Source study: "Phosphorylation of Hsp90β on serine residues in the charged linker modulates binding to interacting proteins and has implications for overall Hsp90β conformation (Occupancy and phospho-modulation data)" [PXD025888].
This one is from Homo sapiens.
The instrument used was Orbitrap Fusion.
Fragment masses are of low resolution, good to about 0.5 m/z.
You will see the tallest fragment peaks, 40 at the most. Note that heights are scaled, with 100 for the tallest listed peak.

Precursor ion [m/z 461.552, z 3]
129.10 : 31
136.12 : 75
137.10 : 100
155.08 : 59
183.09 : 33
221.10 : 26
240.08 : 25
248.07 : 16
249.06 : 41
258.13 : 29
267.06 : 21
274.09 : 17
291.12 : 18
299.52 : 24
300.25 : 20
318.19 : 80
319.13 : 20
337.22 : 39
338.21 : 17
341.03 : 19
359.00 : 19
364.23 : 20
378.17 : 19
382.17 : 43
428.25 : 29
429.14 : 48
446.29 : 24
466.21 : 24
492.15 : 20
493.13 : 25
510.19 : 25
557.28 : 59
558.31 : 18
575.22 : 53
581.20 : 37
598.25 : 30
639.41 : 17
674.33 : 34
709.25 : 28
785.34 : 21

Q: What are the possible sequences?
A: AQHEDQVEQYK[Label:13C(6)15N(2)]
Probability correct: 99%

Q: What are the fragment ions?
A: {"y1": 155.08, "y2": 318.19, "y3": 446.29, "y4": 575.22, "y5": 674.33, "b3": 337.22, "b4": 466.21, "b5": 581.20, "b5^2": 291.12, "b6": 709.25, "y1-H2O": 137.10, "y2-H2O": 300.25, "y3-H2O": 428.25, "y6-NH3": 785.34, "b2-NH3": 183.09, "immonium Y": 136.12}

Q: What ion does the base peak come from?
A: The ion observed at m/z 137.10 is y1-H2O. It represents the last residue (K), charge 1+ after loss of water.

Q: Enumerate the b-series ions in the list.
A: b3, b4, b5 and b6.

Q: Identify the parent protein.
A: Prelamin-A/C (LMNA, P02545), residues 250 to 260.

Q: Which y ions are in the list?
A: y1, y2, y3, y4 and y5.